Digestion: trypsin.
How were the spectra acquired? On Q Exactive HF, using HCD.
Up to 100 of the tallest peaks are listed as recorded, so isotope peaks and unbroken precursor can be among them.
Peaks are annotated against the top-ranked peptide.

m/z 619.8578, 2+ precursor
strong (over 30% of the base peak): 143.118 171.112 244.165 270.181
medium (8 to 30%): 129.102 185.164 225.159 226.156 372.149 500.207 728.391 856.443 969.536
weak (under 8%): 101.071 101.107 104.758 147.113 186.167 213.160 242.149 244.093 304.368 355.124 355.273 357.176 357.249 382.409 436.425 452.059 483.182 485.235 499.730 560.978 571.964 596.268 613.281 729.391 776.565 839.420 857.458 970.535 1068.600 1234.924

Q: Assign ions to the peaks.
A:
101.071: imm(Q)
101.107: imm(K)
129.102: y1-H2O
143.118: a2
147.113: y1
171.112: b2
185.164: int VL-CO
186.167: int VL-CO iso1
213.160: int VL
226.156: y2-H2O
242.149: int LQ
244.093: int QD
244.165: y2
270.181: b3
357.176: int LQD
357.249: y3
372.149: int QDQ
485.235: int LQDQ
500.207: int QDQQ
728.391: y6
729.391: y6 iso1
839.420: y7-NH3
856.443: y7
969.536: y8
970.535: y8 iso1
1068.600: y9

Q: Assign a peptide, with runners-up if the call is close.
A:
- VAVLQDQQIPK: 99%

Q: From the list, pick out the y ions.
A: y1, y2, y3, y6, y7, y8 and y9.